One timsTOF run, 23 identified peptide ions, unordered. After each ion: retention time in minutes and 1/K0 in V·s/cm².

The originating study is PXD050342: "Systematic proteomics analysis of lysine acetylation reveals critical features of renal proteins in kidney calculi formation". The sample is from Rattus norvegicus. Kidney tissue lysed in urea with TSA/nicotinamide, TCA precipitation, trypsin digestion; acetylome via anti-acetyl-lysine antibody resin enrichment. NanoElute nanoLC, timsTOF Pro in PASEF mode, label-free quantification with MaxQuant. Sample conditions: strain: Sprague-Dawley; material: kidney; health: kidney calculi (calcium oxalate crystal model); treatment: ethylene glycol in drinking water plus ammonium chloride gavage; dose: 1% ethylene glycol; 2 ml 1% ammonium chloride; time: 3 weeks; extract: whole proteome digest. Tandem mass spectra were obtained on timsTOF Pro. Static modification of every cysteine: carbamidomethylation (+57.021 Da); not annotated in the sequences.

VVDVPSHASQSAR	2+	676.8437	9.8	1.028
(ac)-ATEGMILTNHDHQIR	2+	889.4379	37.6	1.167
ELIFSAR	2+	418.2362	36.9	0.818
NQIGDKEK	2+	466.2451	5.7	0.827
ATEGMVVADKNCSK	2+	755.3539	9.7	1.097
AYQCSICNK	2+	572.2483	10.3	0.902
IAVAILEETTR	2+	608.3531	55.7	0.934
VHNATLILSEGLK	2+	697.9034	43.0	1.034
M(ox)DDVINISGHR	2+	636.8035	22.7	0.959
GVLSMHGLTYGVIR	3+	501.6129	57.4	0.816
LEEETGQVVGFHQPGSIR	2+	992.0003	37.6	1.183
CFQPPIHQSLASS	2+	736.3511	40.3	1.024
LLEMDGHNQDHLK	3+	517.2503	18.5	0.838
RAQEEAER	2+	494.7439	4.2	0.841
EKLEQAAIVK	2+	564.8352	16.5	0.939
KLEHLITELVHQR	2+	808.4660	41.7	1.114
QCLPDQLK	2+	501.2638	22.5	0.895
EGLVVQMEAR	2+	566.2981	37.5	0.925
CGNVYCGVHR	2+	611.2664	9.2	0.941
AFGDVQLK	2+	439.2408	31.9	0.823
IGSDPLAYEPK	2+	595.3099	37.5	0.961
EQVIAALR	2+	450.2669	31.6	0.839
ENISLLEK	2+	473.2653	33.9	0.843